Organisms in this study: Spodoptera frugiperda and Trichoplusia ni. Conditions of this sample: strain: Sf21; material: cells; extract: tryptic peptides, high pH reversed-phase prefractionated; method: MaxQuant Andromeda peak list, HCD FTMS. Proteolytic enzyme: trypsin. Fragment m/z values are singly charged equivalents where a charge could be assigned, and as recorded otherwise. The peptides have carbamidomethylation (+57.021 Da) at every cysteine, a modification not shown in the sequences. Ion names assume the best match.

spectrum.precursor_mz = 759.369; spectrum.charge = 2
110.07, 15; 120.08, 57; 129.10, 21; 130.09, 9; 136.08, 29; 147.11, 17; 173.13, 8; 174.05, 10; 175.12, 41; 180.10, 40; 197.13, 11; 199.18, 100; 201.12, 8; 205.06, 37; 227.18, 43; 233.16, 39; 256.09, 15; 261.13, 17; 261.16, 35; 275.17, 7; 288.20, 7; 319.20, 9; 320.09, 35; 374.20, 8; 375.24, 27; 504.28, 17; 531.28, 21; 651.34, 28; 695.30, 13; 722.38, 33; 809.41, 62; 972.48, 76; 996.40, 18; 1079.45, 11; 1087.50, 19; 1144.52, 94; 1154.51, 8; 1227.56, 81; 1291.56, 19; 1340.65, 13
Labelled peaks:
199.18 → a2
1144.52 → y10
1227.56 → y11-CH4SO
972.48 → y8
809.41 → y7
120.08 → imm F
227.18 → b2
175.12 → y1
205.06 → internal M[Oxidation]G
320.09 → internal M[Oxidation]GD
722.38 → y6
136.08 → imm Y
651.34 → y5
375.24 → y3
1291.56 → y11
1087.50 → y9
504.28 → y4
261.13 → internal IM[Oxidation]
1340.65 → y12-CH4SO
173.13 → internal SI-CO
201.12 → internal SI
288.20 → y2
Peptide candidates: {"IIM[Oxidation]GDYSAFESIR": "99%"}
PTMs: oxidation on M3 | Theoretical neutral mass: 1516.7232 Da | Explained intensity: 74% | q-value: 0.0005 | Stretches of unproven order: none